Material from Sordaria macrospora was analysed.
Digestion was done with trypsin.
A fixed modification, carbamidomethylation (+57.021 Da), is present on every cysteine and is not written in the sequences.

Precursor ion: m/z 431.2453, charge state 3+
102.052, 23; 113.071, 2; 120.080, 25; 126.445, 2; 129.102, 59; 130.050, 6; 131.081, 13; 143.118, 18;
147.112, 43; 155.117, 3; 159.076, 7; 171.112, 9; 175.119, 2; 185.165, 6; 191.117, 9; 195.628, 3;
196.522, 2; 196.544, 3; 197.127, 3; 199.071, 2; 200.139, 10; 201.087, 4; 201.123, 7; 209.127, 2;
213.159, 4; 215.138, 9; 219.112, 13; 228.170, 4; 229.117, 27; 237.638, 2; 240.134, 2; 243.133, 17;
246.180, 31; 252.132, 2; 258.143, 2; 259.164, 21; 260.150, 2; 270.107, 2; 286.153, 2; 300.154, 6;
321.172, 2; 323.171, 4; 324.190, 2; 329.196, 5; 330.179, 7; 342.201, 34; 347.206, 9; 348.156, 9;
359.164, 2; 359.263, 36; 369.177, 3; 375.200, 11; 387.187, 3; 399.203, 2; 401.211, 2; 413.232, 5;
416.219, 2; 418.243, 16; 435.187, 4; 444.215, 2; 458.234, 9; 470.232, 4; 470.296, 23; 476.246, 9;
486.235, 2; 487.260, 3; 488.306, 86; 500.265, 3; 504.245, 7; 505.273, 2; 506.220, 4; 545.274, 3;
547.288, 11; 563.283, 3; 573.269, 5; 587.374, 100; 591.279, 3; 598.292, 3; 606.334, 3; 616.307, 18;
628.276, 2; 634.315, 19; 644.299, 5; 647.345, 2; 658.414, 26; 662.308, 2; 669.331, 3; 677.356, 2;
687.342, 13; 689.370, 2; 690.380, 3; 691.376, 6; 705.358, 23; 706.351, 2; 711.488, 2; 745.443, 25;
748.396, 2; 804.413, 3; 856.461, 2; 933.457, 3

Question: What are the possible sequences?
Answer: AKFAESAVELVK - high, 99%

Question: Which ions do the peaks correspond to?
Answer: 120.080: imm F; 129.102: y1-H2O+; 131.081: int SA-CO; 143.118: int AV-CO; 147.112: y1+; 159.076: int SA; 171.112: int AV; 185.165: int LV-CO; 191.117: int FA-CO; 200.139: b2+; 201.087: int AE; 201.123: int VE-CO; 213.159: int LV; 215.138: int EL-CO; 219.112: int FA; 228.170: y2-H2O+; 229.117: int VE; 240.134: int SAV-H2O; 243.133: int EL; 246.180: y2+; 258.143: int SAV; 300.154: int AVE; 324.190: int VEL-H2O; 329.196: b3-H2O+; 330.179: b3-NH3+; 342.201: int VEL; 347.206: b3+; 348.156: int FAE; 359.263: y3+; 387.187: int ESAV; 418.243: b4+; 435.187: int FAES; 458.234: b9-H2O++; 470.296: y4-H2O+; 476.246: int KFAE; 488.306: y4+; 547.288: b5+; 587.374: y5+; 616.307: b6-H2O+; 634.315: b6+; 658.414: y6+; 677.356: a7+; 687.342: b7-H2O+; 705.358: b7+; 745.443: y7+; 804.413: b8+; 933.457: b9+

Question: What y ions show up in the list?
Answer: y1, y2, y3, y4, y5, y6 and y7.

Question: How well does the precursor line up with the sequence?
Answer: A theoretical m/z of 431.2467 puts the error at -3.3 ppm.